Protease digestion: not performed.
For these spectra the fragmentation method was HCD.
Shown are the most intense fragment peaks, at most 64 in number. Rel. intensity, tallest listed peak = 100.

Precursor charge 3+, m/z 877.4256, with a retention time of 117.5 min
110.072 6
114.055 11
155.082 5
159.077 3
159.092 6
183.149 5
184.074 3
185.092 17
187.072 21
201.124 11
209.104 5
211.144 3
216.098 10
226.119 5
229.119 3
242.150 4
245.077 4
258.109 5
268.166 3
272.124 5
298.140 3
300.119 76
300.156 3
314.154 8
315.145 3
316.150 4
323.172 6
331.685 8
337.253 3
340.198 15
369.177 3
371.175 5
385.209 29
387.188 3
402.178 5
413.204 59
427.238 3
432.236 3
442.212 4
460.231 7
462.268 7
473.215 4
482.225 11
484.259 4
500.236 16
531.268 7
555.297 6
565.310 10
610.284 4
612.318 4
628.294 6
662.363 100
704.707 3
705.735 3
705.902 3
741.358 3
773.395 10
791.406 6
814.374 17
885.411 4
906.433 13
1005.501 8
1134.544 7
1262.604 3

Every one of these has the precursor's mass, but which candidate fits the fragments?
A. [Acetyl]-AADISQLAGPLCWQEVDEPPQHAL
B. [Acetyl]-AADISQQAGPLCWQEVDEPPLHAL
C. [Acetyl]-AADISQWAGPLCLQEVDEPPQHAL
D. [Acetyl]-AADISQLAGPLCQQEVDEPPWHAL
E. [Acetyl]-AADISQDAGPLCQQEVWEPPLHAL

(C)
The counts of b and y ions that match are 15 for A, 7 for B, 17 for C, 7 for D and 8 for E.

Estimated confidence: 99%
Peak identities: 110.072 = imm. H | 114.055 = b1 | 155.082 = int(GP) | 159.077 = int(AD-CO) | 159.092 = imm. W | 183.149 = int(PL-CO) | 185.092 = b2 | 187.072 = int(AD) | 201.124 = int(IS) | 209.104 = int(HA) | 211.144 = int(PL) | 216.098 = int(SQ) | 226.119 = y4-NH3(2+) | 229.119 = int(DI) | 242.150 = int(LQ) | 245.077 = int(DE) | 258.109 = int(QE) | 268.166 = int(GPL) | 272.124 = a3 | 298.140 = int(DIS-H2O) | 300.119 = b3 | 300.156 = int(ADI) | 314.154 = int(PLC) | 315.145 = int(QW) | 316.150 = int(DIS) | 323.172 = y6-NH3(2+) | 331.685 = y6(2+) | 340.198 = y3 | 371.175 = int(GPLC) | 385.209 = a4 | 387.188 = int(ADIS) | 402.178 = int(SQW) | 413.204 = b4 | 427.238 = int(PLCL) | 460.231 = int(PPQH) | 473.215 = int(SQWA) | 482.225 = b5-H2O | 500.236 = b5 | 531.268 = int(PPQHA) | 555.297 = int(PLCLQ) | 565.310 = y5 | 610.284 = b6-H2O | 628.294 = b6 | 662.363 = y6 | 773.395 = y7-H2O | 791.406 = y7 | 814.374 = b7 | 885.411 = b8 | 906.433 = y8 | 1005.501 = y9 | 1134.544 = y10 | 1262.604 = y11